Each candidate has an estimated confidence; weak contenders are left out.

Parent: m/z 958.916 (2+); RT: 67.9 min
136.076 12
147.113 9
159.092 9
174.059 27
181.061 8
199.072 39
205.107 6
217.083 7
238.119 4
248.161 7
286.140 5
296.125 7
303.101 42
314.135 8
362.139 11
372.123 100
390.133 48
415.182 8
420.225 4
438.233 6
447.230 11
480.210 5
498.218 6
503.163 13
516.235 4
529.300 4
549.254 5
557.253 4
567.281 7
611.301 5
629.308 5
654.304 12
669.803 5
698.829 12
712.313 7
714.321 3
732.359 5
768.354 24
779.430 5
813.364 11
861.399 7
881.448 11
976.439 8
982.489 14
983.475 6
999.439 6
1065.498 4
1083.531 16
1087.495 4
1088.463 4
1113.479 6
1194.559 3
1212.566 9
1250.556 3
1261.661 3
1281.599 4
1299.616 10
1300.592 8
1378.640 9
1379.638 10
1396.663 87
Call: [+42.0106]-MESMPSETTINSEQYK
P(correct): 0.99
Other candidates: none close
PTMs: acetylation on the N-terminus; Elemental formula: C79H125N19O32S2; Explained intensity: 76%; Backbone bonds with an ion: 14 of 15; Source protein: Dynamin N-terminal domain-containing protein (PF3D7_0821000, Q8IB44); Organism: Plasmodium falciparum; Measured neutral mass: 1915.817 Da; Order taken from the database: Q14-Y15
Annotation: y1 147.113, y3 438.233, y4 567.281, y5 654.304, y6 768.354, y7 881.448, y8 982.489, y9 1083.531, y10 1212.566, y11 1299.616, y12 1396.663, y12(2+) 698.829, b1 174.059, b2 303.101, b3 390.133, y3-H2O 420.225, y10-H2O 1194.559, y11-H2O 1281.599, y12-H2O 1378.640, y12-NH3 1379.638, b3-H2O 372.123, b4-H2O 503.163, a3 362.139, int ES-H2O 199.072, int ES 217.083, int PSE-H2O 296.125, int PSE 314.135, int PSET 415.182, int PSETT 516.235, immonium Y 136.076

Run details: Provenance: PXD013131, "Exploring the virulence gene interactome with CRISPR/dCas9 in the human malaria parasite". The sample was sourced from Plasmodium falciparum 3D7. The sample: strain: 3D7. Digest: trypsin. Which instrument and fragmentation? Q Exactive HF-X and HCD.